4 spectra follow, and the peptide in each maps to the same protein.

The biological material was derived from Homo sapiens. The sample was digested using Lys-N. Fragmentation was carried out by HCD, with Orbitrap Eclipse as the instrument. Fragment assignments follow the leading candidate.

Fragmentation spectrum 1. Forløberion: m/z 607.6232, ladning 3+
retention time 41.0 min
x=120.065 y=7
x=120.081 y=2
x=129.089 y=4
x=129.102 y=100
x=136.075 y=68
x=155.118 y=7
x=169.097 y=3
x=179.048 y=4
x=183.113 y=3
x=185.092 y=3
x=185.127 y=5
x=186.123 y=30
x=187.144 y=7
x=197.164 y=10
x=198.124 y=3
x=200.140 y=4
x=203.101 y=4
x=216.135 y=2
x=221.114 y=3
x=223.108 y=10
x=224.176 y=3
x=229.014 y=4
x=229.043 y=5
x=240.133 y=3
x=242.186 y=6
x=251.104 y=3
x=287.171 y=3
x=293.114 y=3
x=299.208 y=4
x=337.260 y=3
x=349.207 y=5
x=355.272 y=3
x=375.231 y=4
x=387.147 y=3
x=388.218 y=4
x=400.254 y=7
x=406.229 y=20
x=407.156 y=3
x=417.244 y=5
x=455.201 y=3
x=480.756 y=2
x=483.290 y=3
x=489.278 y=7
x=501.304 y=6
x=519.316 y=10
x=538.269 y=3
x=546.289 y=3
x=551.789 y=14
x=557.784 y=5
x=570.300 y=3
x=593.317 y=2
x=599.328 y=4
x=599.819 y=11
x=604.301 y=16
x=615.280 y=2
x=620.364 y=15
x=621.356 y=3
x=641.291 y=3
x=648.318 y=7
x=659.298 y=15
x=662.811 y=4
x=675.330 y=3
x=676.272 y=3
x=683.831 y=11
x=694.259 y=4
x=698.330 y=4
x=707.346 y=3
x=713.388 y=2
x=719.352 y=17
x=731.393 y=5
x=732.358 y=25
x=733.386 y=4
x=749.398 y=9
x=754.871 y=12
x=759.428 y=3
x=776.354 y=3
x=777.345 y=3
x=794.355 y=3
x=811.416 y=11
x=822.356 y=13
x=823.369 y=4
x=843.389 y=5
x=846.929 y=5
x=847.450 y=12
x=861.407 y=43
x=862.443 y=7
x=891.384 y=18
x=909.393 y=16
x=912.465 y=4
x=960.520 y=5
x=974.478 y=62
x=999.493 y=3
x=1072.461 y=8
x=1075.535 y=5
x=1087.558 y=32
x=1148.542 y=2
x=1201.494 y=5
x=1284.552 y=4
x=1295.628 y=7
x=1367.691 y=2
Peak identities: y1 = 120.065, y2 = 221.114, y3 = 349.207, y4 = 406.229, y5 = 519.316, y6 = 620.364, y7 = 749.398, y8 = 912.465, y9 = 999.493, b2 = 216.135, b7 = 659.298, b8 = 822.356, b9 = 909.393, b9++ = 455.201, b10 = 1072.461, b11 = 1201.494, y2-H2O = 203.101, y4-H2O = 388.218, y5-H2O = 501.304, y7-H2O = 731.393, y15-H2O++ = 794.355, b2-H2O = 198.124, b7-H2O = 641.291, b9-H2O = 891.384, b12-H2O = 1284.552, internal GKT = 287.171, internal IGK = 299.208, internal TIGK = 400.254, imm. Y = 136.075
Leading candidate: KSPSDSGYSYETIGKTT
Confidence: 99%
Another precursor seems to contribute: KLLEGEEERL (2+), giving b2 = 242.186, b3 = 355.272, y3 = 417.244, y4 = 546.289, y5 = 675.330, y8 = 974.478, y9 = 1087.558

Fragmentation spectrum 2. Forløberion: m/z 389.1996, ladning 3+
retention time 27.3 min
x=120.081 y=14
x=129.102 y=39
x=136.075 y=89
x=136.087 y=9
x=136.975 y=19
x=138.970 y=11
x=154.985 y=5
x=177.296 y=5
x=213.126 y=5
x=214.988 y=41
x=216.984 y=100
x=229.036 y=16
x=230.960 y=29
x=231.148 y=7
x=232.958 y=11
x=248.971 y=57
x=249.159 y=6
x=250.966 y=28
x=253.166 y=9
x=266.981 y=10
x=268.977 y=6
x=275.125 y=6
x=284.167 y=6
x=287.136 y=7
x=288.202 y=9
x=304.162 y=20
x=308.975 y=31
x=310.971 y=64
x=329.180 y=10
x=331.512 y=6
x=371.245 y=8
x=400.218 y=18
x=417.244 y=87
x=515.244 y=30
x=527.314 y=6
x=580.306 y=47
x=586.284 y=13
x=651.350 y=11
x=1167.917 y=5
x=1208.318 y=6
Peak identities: y2 = 304.162, y3 = 417.244, y4 = 580.306, y5 = 651.350, b3 = 329.180, b4 = 400.218, b5 = 515.244, b6 = 586.284, y2-NH3 = 287.136, imm. Y = 136.075
Leading candidate: KAEADAYIRE
Confidence: 99%

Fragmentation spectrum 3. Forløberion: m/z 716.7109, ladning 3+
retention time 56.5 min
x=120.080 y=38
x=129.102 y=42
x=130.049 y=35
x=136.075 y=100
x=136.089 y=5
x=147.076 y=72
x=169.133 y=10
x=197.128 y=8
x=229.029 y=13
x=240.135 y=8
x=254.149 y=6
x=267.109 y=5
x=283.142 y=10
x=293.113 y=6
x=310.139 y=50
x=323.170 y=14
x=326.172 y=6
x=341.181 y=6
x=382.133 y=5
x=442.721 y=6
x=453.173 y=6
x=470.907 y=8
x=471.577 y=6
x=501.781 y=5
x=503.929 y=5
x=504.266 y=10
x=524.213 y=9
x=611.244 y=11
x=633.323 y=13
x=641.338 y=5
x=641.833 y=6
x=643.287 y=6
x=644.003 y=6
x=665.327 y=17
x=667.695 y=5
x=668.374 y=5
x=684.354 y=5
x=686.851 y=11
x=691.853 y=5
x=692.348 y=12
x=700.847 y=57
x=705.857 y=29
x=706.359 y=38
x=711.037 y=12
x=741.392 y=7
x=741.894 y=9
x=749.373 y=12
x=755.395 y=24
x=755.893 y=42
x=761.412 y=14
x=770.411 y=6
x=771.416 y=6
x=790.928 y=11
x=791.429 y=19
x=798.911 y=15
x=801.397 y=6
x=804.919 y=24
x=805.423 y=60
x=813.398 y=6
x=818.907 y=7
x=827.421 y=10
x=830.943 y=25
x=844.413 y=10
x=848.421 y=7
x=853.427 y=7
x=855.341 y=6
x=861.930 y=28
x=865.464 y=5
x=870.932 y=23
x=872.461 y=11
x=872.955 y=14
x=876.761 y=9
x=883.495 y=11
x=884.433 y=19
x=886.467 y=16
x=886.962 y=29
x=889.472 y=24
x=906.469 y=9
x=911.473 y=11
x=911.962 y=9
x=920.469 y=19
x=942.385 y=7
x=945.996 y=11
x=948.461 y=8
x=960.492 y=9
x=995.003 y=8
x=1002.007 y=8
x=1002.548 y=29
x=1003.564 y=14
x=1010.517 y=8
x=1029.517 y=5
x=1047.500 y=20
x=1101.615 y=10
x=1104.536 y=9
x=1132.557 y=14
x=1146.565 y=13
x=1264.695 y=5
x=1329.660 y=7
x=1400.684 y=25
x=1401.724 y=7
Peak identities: y5 = 633.323, y6 = 761.412, y7 = 889.472, y8 = 1002.548, y8++ = 501.781, y9 = 1101.615, y10 = 1264.695, y11++ = 668.374, y14++ = 830.943, y16++ = 945.996, y17++ = 1010.517, b6 = 684.354, b7 = 813.398, b8 = 884.433, b8++ = 442.721, b9 = 1047.500, b10 = 1146.565, y15-H2O++ = 886.467, y15-NH3++ = 886.962, y17-NH3++ = 1002.007, b2-H2O = 240.135, b3-H2O = 341.181, parent-NH3+++ = 711.037, internal EPV = 326.172, imm. Y = 136.075
Leading candidate: KETEPVEAYVIQKEREVT
Confidence: 99%

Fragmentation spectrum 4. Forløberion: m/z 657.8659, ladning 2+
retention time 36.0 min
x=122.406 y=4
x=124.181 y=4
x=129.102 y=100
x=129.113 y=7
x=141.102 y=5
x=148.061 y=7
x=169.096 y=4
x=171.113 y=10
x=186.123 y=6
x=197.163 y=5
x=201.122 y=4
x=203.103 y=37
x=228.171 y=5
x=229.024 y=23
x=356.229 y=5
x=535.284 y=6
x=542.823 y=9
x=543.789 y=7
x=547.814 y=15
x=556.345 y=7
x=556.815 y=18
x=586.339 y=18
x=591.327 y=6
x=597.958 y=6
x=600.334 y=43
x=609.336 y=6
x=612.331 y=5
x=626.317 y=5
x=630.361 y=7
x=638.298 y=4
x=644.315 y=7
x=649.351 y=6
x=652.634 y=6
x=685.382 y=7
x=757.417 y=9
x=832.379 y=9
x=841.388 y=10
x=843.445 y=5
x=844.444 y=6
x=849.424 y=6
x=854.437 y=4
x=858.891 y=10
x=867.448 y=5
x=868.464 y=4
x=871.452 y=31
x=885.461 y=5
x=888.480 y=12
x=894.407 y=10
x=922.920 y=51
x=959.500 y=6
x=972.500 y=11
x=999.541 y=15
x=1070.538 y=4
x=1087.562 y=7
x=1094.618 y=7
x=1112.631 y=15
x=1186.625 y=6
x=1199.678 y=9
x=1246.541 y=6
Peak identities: y2 = 203.103, y9 = 959.500, y10 = 1087.562, y11 = 1186.625, b2 = 228.171, b3 = 356.229, b5 = 556.345, b6 = 685.382, b8 = 871.452, b9 = 999.541, b10 = 1112.631, b10++ = 556.815, b11++ = 600.334, y6-H2O = 612.331, y10-NH3 = 1070.538, y10-H2O++ = 535.284, b10-H2O = 1094.618, b10-H2O++ = 547.814, b11-H2O++ = 591.327, parent-NH3++ = 649.351
Leading candidate: KVQSLEGEKLSP
Confidence: 99%

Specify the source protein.
Microtubule-associated protein 1B (MAP1B, P46821).